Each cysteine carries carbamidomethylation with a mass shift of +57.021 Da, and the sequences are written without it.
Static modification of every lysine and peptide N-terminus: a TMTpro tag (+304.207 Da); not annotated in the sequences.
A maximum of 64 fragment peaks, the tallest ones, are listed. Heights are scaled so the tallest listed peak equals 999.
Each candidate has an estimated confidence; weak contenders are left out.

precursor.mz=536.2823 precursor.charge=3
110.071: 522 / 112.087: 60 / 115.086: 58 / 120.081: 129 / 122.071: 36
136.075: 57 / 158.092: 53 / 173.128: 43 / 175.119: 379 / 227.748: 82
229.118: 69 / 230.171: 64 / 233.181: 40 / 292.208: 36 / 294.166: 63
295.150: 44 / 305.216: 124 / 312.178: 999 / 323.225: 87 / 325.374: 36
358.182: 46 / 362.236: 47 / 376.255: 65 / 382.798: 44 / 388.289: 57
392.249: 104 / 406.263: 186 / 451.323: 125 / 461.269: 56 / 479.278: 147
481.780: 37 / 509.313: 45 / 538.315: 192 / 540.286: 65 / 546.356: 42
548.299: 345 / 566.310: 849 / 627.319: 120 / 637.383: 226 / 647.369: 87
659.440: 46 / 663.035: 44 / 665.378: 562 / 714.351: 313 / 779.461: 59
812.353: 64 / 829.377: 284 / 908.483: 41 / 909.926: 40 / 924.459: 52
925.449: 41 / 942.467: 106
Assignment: SSSVLDSSLDHR, almost certain, 99%
Modifications: only the fixed ones
Chemical formula: C60[13C]7H112N18[15N]2O25
Mass error: -2.0 ppm
Backbone bonds with an ion: 10 of 11
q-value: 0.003
Protein match: Cilia- and flagella-associated protein 97 (CFAP97, Q9P2B7)
Location: 323-334
Residues whose order the peaks leave open: L9-D10
Ions assigned: 110.071 imm H | 112.087 imm R-NH3 | 158.092 y1-NH3 | 175.119 y1 | 229.118 int(LD) | 294.166 y2-H2O | 295.150 y2-NH3 | 305.216 whole tag | 312.178 y2 | 392.249 b1 | 461.269 b2-H2O | 479.278 b2 | 538.315 a3 | 540.286 y4 | 548.299 b3-H2O | 566.310 b3 | 627.319 y5 | 637.383 a4 | 647.369 b4-H2O | 665.378 b4 | 714.351 y6 | 812.353 y7-NH3 | 829.377 y7 | 924.459 y8-H2O | 942.467 y8

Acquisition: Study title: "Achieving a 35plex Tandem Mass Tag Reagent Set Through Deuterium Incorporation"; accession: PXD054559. Sample from Homo sapiens. Protease: trypsin. MS2 fragmentation method: HCD.